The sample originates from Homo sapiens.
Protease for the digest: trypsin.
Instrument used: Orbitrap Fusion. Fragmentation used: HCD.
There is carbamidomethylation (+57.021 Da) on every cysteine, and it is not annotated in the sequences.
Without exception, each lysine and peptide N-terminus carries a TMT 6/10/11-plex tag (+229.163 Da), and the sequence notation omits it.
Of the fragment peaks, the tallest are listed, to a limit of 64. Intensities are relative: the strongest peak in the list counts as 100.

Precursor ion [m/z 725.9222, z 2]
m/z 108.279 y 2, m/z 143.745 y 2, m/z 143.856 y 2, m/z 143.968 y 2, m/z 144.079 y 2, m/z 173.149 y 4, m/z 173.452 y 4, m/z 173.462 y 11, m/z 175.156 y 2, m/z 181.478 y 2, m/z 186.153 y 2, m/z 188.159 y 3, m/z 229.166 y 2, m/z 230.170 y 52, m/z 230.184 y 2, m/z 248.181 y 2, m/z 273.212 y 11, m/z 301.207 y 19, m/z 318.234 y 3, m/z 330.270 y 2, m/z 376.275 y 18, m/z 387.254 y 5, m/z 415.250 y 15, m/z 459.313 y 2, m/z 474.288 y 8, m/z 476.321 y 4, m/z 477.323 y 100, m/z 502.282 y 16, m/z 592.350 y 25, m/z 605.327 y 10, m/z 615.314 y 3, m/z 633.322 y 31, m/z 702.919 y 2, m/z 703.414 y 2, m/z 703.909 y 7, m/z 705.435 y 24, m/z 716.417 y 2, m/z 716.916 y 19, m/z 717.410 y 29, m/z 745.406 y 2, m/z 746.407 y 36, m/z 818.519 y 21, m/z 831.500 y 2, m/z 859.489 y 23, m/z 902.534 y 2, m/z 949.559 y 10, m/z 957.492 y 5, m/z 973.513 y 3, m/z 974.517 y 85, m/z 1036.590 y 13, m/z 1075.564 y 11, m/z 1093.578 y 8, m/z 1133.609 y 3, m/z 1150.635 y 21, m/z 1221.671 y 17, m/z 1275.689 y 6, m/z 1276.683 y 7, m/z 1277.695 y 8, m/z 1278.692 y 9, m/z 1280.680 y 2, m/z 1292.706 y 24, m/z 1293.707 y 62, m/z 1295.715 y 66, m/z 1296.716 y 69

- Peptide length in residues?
  9 residues.

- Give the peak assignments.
  376.275	y1
477.323	y2
592.350	y3
705.435	y4
818.519	y5
949.559	y6
1036.590	y7
1150.635	y8
301.207	b1
415.250	b2
502.282	b3
633.322	b4
746.407	b5
859.489	b6
974.517	b7
1075.564	b8
459.313	y2-H2O
1133.609	y8-NH3
615.314	b4-H2O
957.492	b7-NH3
273.212	a1
387.254	a2
474.288	a3
605.327	a4
831.500	a6
716.916	precursor-H2O 2+
717.410	precursor-NH3 2+
230.170	tag ion

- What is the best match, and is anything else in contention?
  - ANSMLLDTK (prob. 99%)

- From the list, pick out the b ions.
  b1, b2, b3, b4, b5, b6, b7 and b8.

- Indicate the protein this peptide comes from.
  Tektin-2 (TEKT2, Q9UIF3), residues 381 to 389.